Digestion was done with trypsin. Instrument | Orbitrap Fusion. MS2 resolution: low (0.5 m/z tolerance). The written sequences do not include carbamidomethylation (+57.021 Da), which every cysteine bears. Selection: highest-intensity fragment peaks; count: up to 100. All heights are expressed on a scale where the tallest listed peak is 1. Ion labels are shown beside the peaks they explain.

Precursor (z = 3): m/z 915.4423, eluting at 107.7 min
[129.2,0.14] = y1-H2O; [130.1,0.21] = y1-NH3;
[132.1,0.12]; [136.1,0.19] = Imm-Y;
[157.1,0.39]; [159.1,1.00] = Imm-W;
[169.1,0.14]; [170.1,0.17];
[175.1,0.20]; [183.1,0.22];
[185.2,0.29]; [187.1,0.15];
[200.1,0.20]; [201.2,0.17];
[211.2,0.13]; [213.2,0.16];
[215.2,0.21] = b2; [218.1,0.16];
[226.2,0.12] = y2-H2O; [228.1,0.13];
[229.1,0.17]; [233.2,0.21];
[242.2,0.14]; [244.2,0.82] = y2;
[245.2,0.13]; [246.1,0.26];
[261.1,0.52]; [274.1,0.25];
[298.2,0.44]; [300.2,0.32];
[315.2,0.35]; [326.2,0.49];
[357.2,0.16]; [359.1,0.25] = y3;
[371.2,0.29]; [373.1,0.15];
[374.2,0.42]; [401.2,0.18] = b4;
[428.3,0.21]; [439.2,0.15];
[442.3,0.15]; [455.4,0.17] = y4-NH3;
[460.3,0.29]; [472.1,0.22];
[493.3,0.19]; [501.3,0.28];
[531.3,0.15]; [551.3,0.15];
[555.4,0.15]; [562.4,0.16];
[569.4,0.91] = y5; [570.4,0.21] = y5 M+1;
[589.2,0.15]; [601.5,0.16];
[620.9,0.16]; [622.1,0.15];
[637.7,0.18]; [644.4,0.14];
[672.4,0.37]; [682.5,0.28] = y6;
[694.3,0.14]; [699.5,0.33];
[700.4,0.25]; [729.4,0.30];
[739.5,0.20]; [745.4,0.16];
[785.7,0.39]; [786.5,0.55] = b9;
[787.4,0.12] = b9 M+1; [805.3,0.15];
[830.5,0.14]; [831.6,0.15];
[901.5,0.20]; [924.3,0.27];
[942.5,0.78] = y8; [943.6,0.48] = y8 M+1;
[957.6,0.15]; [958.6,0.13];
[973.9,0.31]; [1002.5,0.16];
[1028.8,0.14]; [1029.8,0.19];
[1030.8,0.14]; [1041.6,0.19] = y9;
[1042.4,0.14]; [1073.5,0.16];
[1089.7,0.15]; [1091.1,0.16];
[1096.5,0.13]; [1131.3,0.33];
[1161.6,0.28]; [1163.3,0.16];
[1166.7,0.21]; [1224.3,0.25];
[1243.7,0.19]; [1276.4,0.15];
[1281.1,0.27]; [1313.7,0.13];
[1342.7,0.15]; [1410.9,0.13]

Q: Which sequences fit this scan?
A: {"VDADAAGADM[+15.9949]DDILWQVPYLPIDPK": "confident"}